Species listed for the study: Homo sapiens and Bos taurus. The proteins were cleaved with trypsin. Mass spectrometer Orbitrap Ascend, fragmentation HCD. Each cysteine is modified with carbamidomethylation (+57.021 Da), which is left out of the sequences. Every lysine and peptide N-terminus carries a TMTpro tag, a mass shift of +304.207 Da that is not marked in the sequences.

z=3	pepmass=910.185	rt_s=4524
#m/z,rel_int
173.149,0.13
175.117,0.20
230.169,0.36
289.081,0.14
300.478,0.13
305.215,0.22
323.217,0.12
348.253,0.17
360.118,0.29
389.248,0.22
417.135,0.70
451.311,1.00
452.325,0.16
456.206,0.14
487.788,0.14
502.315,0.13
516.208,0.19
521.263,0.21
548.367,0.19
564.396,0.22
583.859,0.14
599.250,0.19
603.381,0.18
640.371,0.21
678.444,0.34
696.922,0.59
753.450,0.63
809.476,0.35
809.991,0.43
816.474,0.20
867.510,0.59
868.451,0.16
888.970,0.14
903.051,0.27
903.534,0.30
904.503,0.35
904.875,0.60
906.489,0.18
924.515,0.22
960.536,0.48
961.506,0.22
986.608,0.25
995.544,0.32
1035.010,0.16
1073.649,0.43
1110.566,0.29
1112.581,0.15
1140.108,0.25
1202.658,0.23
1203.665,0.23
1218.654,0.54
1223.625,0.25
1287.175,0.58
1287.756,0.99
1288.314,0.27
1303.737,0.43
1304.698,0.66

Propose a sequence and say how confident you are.
1. DLKAENLLLDADMNIK, near certain, 99%

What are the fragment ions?
451.311 [y1 +K] | 564.396 [y2 +I] | 678.444 [y3 +N] | 809.476 [y4 +M] | 924.515 [y5 +D] | 995.544 [y6 +A] | 1110.566 [y7 +D] | 1223.625 [y8 +L] | 640.371 [b6^2] | 696.922 [b7^2 +L] | 753.450 [b8^2 +L] | 809.991 [b9^2 +L] | 867.510 [b10^2 +D] | 903.051 [b11^2 +A] | 960.536 [b12^2 +D] | 906.489 [y5-18] | 904.503 [precursor-17^3]